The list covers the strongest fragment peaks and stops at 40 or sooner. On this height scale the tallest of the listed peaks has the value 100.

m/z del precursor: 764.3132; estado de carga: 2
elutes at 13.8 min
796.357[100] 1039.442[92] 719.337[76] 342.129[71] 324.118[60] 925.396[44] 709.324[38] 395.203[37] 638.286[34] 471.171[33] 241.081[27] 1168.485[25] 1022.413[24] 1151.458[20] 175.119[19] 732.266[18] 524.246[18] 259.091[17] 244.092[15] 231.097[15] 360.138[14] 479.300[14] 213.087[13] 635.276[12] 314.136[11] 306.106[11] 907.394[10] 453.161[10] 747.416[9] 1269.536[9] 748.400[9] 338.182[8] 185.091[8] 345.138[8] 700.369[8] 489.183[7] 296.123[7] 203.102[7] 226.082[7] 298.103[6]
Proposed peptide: [+27.9949]-ETTENESANEGYR
Estimated confidence: highly likely, 85%
Not ruled out: ET[+27.9949]TENESANEGYR - less likely, 5%
Modified residues: formylation on the N-terminus
Elemental formula: C60H90N18O29
Error: -0.2 ppm
Bonds covered: 11 of 12
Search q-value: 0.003
Measured neutral mass: 1526.612 Da
Residues the ladder does not order: E1-T2
Fragment annotation for the first candidate:
796.357[100][y7+] 1039.442[92][y9+] 719.337[76][unassigned] 342.129[71][b3-H2O+] 324.118[60][unassigned] 925.396[44][y8+] 709.324[38][y6+] 395.203[37][y3+] 638.286[34][y5+] 471.171[33][b4-H2O+] 241.081[27][b2-H2O+] 1168.485[25][y10+] 1022.413[24][y9-NH3+] 1151.458[20][y10-NH3+] 175.119[19][y1+] 732.266[18][b6+] 524.246[18][y4+] 259.091[17][b2+] 244.092[15][EN internal] 231.097[15][a2+] 360.138[14][b3+] 479.300[14][unassigned] 213.087[13][unassigned] 635.276[12][y11++] 314.136[11][unassigned] 306.106[11][unassigned] 907.394[10][y8-H2O+] 453.161[10][unassigned] 747.416[9][unassigned] 1269.536[9][y11+] 748.400[9][unassigned] 338.182[8][y2+] 185.091[8][TT-H2O internal] 345.138[8][TEN internal] 700.369[8][unassigned] 489.183[7][b4+] 296.123[7][unassigned] 203.102[7][TT internal] 226.082[7][EN-H2O internal] 298.103[6][unassigned]

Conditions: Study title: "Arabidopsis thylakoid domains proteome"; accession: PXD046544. The analysed material came from Arabidopsis thaliana. Conditions of this sample: strain: Col-0; genotype: wild type; material: thylakoid grana fraction. Digestion enzyme: trypsin. For these measurements the instrument was Q Exactive and fragmentation was done by HCD.